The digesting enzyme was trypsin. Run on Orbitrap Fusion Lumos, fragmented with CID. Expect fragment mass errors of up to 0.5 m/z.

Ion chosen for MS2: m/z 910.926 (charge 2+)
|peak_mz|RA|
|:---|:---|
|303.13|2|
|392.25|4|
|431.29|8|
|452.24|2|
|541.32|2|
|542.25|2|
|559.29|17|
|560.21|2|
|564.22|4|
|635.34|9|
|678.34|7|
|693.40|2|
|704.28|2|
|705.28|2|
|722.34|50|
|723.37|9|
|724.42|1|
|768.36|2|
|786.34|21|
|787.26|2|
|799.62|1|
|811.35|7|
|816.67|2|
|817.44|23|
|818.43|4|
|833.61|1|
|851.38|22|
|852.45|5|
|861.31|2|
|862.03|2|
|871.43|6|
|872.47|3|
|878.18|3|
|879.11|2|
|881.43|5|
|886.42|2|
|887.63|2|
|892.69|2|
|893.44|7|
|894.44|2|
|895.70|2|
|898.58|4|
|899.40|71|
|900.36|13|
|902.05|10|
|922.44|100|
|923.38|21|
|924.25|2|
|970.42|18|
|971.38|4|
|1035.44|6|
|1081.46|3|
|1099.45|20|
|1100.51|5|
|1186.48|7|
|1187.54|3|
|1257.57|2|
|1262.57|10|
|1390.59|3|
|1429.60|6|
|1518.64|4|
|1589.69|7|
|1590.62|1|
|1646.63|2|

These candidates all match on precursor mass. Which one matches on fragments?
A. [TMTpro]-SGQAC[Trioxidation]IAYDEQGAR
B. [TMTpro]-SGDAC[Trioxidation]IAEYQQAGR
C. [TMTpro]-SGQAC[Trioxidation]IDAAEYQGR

[TMTpro]-SGDAC[Trioxidation]IAEYQQAGR, option B.

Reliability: very likely, 90%
What each peak is: 922.44 y8; 899.40 b6; 722.34 y6; 851.38 y7; 923.38 y8 13C; 786.34 b5; 1099.45 b8; 970.42 b7; 559.29 y5; 900.36 b6 13C; 1262.57 b9; 902.05 prec-H2O(2+); 635.34 b4; 723.37 y6 13C; 1589.69 b12; 1186.48 y10; 1035.44 y9; 871.43 a6; 1429.60 y13; 852.45 y7 13C; 881.43 b6-H2O; 1100.51 b8 13C; 564.22 b3; 1518.64 b11; 971.38 b7 13C; 392.25 b1; 1081.46 b8-H2O; 1390.59 b10; 1187.54 y10 13C; 704.28 y6-H2O; 787.26 b5 13C; 1257.57 y11; 560.21 y5 13C; 542.25 y5-NH3; 303.13 y3; 541.32 y5-H2O; 768.36 b5-H2O; 1646.63 b13; 1590.62 b12 13C